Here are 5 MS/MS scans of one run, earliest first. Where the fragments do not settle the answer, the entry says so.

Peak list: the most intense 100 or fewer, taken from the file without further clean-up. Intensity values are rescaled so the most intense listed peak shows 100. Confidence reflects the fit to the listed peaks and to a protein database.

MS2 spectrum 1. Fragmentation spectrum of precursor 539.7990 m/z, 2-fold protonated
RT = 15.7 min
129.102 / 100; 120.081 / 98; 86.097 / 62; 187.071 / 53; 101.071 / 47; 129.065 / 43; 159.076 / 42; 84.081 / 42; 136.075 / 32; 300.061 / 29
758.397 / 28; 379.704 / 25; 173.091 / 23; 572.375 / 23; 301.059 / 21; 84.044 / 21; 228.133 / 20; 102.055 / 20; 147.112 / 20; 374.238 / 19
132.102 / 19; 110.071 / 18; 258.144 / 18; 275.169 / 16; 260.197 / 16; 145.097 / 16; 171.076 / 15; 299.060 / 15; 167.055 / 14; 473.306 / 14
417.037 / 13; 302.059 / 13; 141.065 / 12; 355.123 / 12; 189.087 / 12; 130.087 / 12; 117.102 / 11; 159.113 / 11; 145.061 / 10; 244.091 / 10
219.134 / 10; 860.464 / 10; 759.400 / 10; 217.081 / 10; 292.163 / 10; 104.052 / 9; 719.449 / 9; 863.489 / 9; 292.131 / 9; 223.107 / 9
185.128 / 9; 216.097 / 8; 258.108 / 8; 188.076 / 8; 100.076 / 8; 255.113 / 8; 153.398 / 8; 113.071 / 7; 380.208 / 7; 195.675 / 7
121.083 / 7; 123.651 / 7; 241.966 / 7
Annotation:
147.112	y1
275.169	y2
374.238	y3
473.306	y4
572.375	y5
719.449	y6
863.489	y8
129.065	b2
216.097	b3
129.102	y1-H2O
130.087	y1-NH3
258.144	y2-NH3
101.071	a2
292.131	internal GSF
84.044	imm. Q-NH3
84.081	imm. K-NH3
120.081	imm. F
121.083	imm. F iso1
Call: GASGSFVVVQK [99%]
Neutral mass: 1077.583 Da

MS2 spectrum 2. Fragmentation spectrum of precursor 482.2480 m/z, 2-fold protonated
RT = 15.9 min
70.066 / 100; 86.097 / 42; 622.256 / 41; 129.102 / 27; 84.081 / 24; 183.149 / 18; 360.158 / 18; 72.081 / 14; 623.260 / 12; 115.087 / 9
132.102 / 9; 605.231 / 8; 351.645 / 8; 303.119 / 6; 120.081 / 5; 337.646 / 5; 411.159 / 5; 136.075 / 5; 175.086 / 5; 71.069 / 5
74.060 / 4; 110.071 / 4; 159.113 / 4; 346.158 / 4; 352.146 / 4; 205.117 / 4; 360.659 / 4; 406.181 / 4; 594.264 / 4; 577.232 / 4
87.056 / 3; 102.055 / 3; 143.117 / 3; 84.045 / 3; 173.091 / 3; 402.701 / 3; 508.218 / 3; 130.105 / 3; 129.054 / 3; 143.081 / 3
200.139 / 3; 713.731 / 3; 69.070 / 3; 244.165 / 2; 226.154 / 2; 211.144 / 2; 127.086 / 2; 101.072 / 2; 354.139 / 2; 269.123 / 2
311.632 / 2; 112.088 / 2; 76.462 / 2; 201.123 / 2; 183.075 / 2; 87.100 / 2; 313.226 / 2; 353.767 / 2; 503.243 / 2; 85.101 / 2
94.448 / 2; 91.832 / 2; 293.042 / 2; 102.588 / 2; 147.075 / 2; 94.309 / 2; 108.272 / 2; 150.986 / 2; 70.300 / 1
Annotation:
132.102	y1
354.139	b3
411.159	b4
508.218	b5
622.256	b6
311.632	b6^2
360.158	b7^2
605.231	b6-NH3
303.119	b6-NH3^2
351.645	b7-NH3^2
594.264	a6
183.149	internal PI-CO
211.144	internal PI
269.123	internal GPN
406.181	internal HGPN
70.066	imm. P
84.045	imm. E-H2O
86.097	imm. L/I
87.056	imm. N
102.055	imm. E
110.071	imm. H
71.069	imm. P iso1
87.100	imm. L/I iso1
352.146	b7-NH3^2 iso1
360.659	b7^2 iso1
623.260	b6 iso1
Call: SEHGPNPIL [85%]
Neutral mass: 962.481 Da

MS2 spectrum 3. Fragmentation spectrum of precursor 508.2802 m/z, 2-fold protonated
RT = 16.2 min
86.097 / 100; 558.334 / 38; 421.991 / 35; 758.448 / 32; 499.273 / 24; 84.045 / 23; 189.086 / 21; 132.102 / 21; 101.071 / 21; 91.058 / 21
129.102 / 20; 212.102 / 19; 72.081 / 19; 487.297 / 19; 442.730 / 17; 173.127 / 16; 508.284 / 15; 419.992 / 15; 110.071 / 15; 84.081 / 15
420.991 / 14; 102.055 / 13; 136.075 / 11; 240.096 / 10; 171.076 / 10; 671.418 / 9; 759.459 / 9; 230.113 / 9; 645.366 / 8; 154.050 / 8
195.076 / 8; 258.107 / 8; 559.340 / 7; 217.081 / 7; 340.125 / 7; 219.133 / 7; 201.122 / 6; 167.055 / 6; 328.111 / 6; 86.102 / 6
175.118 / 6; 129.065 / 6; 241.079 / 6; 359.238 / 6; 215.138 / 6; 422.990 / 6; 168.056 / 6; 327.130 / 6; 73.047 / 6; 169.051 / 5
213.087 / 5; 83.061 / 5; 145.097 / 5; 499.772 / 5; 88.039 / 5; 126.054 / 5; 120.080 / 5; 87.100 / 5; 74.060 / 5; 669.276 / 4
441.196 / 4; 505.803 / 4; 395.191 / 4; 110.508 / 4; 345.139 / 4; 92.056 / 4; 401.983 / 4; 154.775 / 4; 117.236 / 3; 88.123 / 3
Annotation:
132.102	y1
359.238	y3
487.297	y4
558.334	y5
671.418	y6
758.448	y7
258.107	b2
345.139	b3
442.730	b8^2
240.096	b2-H2O
241.079	b2-NH3
327.130	b3-H2O
328.111	b3-NH3
441.196	b4-NH3
101.071	a1
230.113	a2
499.273	precursor-H2O^2
173.127	internal SL-CO
189.086	internal ES-CO
201.122	internal SL
217.081	internal ES
84.045	imm. E-H2O
86.097	imm. L/I
102.055	imm. E
87.100	imm. L/I iso1
499.772	precursor-H2O^2 iso1
559.340	y5 iso1
Call: QESLAQARL [98%]
Neutral mass: 1014.546 Da

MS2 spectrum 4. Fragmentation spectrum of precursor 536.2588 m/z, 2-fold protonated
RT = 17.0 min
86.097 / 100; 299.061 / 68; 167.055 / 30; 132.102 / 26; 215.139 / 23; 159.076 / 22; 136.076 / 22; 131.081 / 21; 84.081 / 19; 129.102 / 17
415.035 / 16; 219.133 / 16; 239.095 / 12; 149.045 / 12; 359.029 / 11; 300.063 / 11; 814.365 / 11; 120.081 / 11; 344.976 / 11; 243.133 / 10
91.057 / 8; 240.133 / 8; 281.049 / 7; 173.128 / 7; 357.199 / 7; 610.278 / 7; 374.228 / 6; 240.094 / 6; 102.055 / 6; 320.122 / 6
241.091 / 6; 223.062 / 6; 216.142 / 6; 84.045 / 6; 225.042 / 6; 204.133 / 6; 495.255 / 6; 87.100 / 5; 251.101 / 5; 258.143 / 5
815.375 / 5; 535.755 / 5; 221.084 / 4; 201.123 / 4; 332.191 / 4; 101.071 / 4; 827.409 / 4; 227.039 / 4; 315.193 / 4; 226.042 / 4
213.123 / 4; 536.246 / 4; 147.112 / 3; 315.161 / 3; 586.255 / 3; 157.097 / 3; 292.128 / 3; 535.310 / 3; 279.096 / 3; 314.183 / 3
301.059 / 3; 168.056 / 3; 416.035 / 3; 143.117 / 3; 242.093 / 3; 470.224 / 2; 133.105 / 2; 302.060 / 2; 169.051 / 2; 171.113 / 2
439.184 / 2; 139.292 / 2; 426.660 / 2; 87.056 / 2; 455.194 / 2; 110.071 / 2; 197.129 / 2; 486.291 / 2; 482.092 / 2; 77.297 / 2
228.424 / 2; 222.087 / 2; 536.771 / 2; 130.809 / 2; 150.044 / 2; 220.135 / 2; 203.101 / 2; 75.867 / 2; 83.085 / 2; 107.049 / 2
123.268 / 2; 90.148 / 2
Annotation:
147.112	y1
204.133	y2
332.191	y3
495.255	y4
610.278	y5
814.365	y7
159.076	b2
258.143	b3
315.161	b4
129.102	y1-H2O
314.183	y3-H2O
240.133	b3-H2O
131.081	a2
84.045	imm. Q-NH3
84.081	imm. K-NH3
101.071	imm. Q
120.081	imm. F
136.076	imm. Y
815.375	y7 iso1
Call: SAVGFDYQGK [99%]
Neutral mass: 1070.503 Da

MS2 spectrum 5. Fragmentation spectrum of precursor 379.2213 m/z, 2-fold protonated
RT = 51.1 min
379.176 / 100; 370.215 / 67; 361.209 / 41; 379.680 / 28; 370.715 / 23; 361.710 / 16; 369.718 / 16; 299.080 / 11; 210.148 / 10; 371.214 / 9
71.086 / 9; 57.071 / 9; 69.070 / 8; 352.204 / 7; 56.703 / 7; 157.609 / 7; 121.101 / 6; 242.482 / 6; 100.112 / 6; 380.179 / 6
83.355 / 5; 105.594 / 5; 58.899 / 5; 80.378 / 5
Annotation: none
Call: no confident match
Neutral mass: 756.428 Da

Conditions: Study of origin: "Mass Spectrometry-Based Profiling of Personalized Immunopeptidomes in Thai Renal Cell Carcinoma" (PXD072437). The specimen is from Homo sapiens. Immunopeptidomes of renal cell carcinoma tumours from 13 patients were profiled to find tumour-specific HLA class I ligands and neoantigens. Patient exome sequencing gave personalised protein databases. Peptides were identified by database search and de novo sequencing, and each tumour's peptides were fractionated and run as a fraction series. Tissue pulverised and lysed; HLA class I complexes immunopurified with W6/32 antibody on Protein G; peptides eluted in 10% acetic acid; offline RP-HPLC into 11 pooled fractions; nano LC-MS/MS on Q Exactive, label-free. Conditions of this sample: material: kidney tumour tissue; clinical group: renal cell carcinoma; extract: HLA class I immunopeptides (W6/32 immunoprecipitation); fraction: 1. Measurement was carried out with no protease digestion. MS/MS acquired on Q Exactive HF.